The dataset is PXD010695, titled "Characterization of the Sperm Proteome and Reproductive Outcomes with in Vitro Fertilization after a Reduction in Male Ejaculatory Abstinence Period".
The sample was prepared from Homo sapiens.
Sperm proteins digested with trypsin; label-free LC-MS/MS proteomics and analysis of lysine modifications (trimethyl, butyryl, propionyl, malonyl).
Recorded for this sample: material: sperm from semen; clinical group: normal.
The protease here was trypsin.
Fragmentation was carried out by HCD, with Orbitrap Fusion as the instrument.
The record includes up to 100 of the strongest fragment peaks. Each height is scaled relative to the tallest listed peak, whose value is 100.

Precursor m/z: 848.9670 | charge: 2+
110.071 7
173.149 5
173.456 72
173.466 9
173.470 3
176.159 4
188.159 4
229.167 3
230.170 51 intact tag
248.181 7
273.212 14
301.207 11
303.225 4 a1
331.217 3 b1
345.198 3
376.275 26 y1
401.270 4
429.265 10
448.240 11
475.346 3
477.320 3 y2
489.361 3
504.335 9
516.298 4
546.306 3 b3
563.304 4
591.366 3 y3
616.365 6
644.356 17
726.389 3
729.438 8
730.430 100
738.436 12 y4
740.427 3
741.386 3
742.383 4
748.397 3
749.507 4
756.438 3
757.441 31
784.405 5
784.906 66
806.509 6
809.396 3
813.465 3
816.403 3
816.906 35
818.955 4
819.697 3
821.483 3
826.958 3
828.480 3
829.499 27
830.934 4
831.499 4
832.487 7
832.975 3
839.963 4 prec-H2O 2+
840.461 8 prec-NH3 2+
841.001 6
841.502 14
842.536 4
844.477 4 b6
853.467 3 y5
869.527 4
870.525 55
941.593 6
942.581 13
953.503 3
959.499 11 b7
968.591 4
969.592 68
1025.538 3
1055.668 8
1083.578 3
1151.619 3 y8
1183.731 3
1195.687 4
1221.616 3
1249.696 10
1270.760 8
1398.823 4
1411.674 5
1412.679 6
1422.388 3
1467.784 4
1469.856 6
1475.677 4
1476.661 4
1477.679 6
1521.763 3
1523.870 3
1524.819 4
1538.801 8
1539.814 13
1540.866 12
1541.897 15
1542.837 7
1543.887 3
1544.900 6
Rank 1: [+229.1629]-TSQNALDFNTK[+229.1629]
Confidence: 90%
Chemical formula: C68[13C]8H123N17[15N]2O24; Matched intensity: 13%; Bond coverage: 7 of 10; Taxon: Homo sapiens; Order not fixed by the main ion series: S2-Q3, N4-L6